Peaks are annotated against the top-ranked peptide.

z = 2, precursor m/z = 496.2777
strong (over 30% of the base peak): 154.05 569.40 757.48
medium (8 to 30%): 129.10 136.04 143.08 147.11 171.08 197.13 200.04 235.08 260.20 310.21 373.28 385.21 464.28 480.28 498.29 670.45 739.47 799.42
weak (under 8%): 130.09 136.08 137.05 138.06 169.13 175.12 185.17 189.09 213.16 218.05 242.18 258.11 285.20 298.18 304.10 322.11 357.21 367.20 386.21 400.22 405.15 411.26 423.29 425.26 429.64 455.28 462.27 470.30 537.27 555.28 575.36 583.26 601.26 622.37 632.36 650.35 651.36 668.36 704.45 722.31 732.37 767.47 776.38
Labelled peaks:
m/z 757.48: y7+
m/z 569.40: y5+
m/z 260.20: y2+
m/z 235.08: b2+
m/z 310.21: int PVI
m/z 670.45: y6+
m/z 171.08: b2-CH4SO+
m/z 385.21: int STPV
m/z 373.28: y3+
m/z 147.11: y1+
m/z 739.47: y7-H2O+
m/z 464.28: precursor-CH4SO++
m/z 197.13: int PV
m/z 129.10: y1-H2O+
m/z 423.29: int PVIL
m/z 405.15: b4-H2O+
m/z 130.09: y1-NH3+
m/z 304.10: b3-H2O+
m/z 189.09: int ST
m/z 185.17: int VI-CO
m/z 555.28: b6-CH4SO+
m/z 411.26: int TPVI
m/z 601.26: b6-H2O+
m/z 285.20: y5++
m/z 213.16: int VI
m/z 169.13: int PV-CO
m/z 732.37: b7+
m/z 258.11: b3-CH4SO+
m/z 322.11: b3+
m/z 298.18: int TPV
Potential peptides:
1) SM[Oxidation]STPVILK, probability 0.99
Modifications: oxidation on M2 | Chemical formula: C43H78N10O14S | Calculated mass: 990.5420 Da | Error: -1.1 ppm | From protein: Acyl-CoA thioesterase 9 (Acot9, F7ETS0) | Location: 430-438 | Taxon: Rattus norvegicus | Observed mass: 990.541 Da | Order taken from the database: S1-M2, P5-V6

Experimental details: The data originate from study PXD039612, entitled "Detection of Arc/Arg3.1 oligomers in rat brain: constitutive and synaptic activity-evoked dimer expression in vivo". The sample was prepared from Rattus norvegicus. Proteolytic enzyme: trypsin. Setup: Orbitrap Exploris 480, HCD.